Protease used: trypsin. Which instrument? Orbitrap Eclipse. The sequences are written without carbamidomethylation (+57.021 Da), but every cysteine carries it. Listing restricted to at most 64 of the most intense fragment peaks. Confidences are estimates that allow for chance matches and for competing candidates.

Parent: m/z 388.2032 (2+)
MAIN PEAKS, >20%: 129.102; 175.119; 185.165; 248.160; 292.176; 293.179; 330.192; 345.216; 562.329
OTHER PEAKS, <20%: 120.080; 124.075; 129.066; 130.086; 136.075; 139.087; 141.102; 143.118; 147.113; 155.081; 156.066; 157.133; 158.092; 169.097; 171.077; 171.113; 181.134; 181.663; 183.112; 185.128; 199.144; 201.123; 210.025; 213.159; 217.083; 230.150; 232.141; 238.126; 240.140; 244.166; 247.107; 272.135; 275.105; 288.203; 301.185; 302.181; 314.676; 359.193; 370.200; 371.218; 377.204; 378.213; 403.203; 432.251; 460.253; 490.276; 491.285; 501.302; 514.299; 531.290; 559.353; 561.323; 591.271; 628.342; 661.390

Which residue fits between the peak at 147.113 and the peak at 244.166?
Gap of 97.053 observed, consistent with residue mass 97.053 for proline (P).

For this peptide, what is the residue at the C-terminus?
K = lysine.

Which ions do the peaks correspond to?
{"y1": 147.113, "y2": 244.166, "y3": 345.216, "y5": 501.302, "b2": 275.105, "y1-H2O": 129.102, "y1-NH3": 130.086, "a2": 247.107, "immonium Y": 136.075}

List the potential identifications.
[Gln->pyro-Glu]-QYGVTPK
Confidence: 0.90
Competing matches: none close

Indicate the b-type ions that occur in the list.
b2.